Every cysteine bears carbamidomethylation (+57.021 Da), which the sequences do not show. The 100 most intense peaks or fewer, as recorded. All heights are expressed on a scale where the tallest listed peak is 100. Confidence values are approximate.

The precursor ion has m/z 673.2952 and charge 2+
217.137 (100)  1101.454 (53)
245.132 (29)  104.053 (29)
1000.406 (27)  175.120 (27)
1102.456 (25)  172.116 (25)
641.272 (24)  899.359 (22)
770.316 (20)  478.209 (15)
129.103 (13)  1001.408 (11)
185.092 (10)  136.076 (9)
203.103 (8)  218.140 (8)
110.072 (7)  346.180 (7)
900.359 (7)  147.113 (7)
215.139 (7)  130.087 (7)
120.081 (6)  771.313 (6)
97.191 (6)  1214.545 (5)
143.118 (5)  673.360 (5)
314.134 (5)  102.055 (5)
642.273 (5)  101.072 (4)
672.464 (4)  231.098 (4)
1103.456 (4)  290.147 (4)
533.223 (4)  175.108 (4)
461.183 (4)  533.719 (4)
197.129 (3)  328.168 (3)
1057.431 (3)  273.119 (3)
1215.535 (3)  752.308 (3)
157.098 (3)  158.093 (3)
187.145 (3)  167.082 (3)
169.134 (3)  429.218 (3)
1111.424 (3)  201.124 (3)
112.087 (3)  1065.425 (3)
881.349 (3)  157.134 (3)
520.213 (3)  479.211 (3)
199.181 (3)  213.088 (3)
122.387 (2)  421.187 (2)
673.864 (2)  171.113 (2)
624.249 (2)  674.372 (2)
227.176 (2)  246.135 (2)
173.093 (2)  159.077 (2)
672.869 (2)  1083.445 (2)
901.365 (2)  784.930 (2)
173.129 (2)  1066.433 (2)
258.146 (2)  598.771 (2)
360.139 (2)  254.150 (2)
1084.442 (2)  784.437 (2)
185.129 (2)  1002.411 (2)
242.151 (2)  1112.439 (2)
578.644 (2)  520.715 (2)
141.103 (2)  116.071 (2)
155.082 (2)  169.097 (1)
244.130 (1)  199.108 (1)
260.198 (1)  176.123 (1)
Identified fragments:
Imm-E 102.055
Imm-M 104.053
Imm-R-NH3 112.087
Imm-Y 136.076
y1-NH3 158.093
int TT-CO 175.108
y1 175.120
y1 13C 176.123
int TT-H2O 185.092
int LT-CO 187.145
int LT-H2O 197.129
int TT 203.103
int TE-H2O 213.088
int LT 215.139
a2 217.137
a2 13C 218.140
int TE 231.098
b2 245.132
b2 13C 246.135
y2-NH3 273.119
y2 290.147
b3-H2O 328.168
b3 346.180
int TEE 360.139
y3 421.187
b4-H2O 429.218
y4-NH3 461.183
y4 478.209
y4 13C 479.211
y10-H2O 2+ 598.771
y5-NH3 624.249
y5 641.272
y5 13C 642.273
y6-H2O 752.308
y6 770.316
y6 13C 771.313
y7-H2O 881.349
y7 899.359
y7 13C 900.359
y7 13C2 901.365
y8 1000.406
y8 13C 1001.408
y8 13C2 1002.411
y9-H2O 1083.445
y9-H2O 13C 1084.442
y9 1101.454
y9 13C 1102.456
y9 13C2 1103.456
y10 1214.545
Leading candidate: MLTTEEYGMDR
Confidence: 0.99
Calculated mass: 1344.5690 Da
Precursor error: +5.1 ppm
Share of listed intensity explained: 75%
Measured neutral mass: 1344.576 Da
Termini: one end was not made by the enzyme
Residues whose order the peaks leave open: none

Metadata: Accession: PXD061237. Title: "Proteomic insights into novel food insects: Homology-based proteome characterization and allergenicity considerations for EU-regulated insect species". Conditions of this sample: material: dried whole insect powder. Proteolysis: trypsin. The mass spectrometer was Q Exactive HF.